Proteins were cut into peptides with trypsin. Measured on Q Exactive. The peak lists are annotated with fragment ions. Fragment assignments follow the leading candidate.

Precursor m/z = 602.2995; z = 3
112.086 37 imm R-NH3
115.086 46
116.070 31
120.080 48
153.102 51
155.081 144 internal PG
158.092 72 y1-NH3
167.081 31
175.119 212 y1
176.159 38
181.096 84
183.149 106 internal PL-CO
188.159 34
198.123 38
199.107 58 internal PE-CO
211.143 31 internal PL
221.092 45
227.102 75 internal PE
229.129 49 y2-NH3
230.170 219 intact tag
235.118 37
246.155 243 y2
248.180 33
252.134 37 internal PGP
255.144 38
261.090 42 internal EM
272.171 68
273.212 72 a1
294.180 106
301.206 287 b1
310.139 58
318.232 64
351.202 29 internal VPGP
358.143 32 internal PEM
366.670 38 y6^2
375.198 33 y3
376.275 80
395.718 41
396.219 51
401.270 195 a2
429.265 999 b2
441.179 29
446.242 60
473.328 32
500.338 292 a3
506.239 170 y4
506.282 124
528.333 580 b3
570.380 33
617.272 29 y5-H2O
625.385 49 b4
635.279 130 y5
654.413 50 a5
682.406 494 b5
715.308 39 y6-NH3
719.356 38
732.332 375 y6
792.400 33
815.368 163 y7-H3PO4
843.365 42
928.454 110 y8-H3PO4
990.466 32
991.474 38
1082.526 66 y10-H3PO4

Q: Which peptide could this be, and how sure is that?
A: (tmt)-AQVPGPLT(ph)PEMEAR
Confidence: high, 99%

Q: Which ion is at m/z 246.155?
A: The peak at m/z 246.155 is the ion y2, which here means the last 2 residues (AR), charge 1+.